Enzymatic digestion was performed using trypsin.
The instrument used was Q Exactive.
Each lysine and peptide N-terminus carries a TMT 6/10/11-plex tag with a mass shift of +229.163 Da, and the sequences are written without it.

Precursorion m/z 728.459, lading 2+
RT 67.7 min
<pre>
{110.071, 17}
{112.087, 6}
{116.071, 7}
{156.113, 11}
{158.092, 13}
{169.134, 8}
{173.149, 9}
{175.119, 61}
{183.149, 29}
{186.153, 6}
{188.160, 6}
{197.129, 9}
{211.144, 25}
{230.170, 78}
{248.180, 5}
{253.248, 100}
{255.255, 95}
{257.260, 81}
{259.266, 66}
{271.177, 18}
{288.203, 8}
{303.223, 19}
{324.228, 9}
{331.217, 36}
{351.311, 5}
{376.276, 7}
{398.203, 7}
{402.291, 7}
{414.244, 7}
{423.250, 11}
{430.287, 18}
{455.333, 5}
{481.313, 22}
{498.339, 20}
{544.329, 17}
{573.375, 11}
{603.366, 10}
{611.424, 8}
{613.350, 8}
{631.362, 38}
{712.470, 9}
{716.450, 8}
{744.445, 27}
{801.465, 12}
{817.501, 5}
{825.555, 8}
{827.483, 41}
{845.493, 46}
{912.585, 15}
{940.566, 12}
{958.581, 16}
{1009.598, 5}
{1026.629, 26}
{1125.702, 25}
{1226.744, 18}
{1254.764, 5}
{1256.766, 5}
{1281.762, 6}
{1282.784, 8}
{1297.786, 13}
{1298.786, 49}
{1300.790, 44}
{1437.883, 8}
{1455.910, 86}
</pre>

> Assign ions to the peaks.
immonium R-NH3	112.087
y1-NH3	158.092
y1	175.119
cleaved tag	230.170
y2-NH3	271.177
y2	288.203
a1	303.223
int LPI	324.228
b1	331.217
a2	402.291
b2	430.287
y4-NH3	481.313
y4	498.339
b3	544.329
a4	603.366
y5	611.424
b4-H2O	613.350
b4	631.362
y6	712.470
a5	716.450
b5	744.445
a6	817.501
y7	825.555
b6-H2O	827.483
b6	845.493
y8	912.585
b7-H2O	940.566
b7	958.581
y9-NH3	1009.598
y9	1026.629
y10	1125.702
precursor	1455.910

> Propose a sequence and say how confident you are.
TVNSLTLPILR
Reliability: 99%

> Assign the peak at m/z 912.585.
mz=912.585; ion=y8; description=the last 8 residues (SLTLPILR), charge 1+

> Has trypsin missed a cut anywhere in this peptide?
Missed cleavages: none.